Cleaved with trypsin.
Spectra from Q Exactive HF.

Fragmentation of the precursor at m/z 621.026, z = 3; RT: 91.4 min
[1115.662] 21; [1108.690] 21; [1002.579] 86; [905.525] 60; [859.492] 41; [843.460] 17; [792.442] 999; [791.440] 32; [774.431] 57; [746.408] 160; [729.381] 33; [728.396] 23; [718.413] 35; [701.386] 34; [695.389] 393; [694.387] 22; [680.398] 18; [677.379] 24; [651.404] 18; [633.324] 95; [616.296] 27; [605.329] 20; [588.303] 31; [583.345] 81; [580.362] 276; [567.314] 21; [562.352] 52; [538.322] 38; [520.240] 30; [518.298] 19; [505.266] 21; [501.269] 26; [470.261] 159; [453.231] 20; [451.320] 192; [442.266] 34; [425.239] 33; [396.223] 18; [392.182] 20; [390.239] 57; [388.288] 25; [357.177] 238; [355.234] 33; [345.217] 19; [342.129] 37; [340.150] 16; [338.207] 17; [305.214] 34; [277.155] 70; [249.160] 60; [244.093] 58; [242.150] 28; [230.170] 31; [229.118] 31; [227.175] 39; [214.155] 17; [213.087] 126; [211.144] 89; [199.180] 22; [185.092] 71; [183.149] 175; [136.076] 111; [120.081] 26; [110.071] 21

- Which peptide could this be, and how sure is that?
  - LDQLIYIPLPDEK[TMTpro]	99%

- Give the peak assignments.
  y1 (451.32) | y2 (580.36) | y3 (695.39) | y4 (792.44) | y5 (905.53) | y6 (1002.58) | y7 (1115.66) | b2 (229.12) | b3 (357.18) | b4 (470.26) | b5 (583.35) | b6 (746.41) | b7 (859.49) | y2-H2O (562.35) | y3-H2O (677.38) | y4-H2O (774.43) | b3-NH3 (340.15) | b4-NH3 (453.23) | b6-H2O (728.40) | b6-NH3 (729.38) | a4 (442.27) | a6 (718.41) | internal IP-CO (183.15) | internal PD-CO (185.09) | internal LI-CO (199.18) | internal IP (211.14) | internal PD (213.09) | internal QL-CO (214.16) | internal LI (227.18) | internal QL (242.15) | internal DQ (244.09) | internal IY-CO (249.16) | internal IY (277.16) | internal PDE (342.13) | internal QLI (355.23) | internal LIY (390.24) | internal QLIY (518.30) | immonium Y (136.08) | intact tag (305.21)

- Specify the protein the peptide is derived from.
  Transitional endoplasmic reticulum ATPase (Vcp, P46462), residues 639 to 651.

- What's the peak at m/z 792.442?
  Identity of m/z 792.442: y4 - the last 4 residues (PDEK), charge 1+.

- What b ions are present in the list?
  b2, b3, b4, b5, b6 and b7.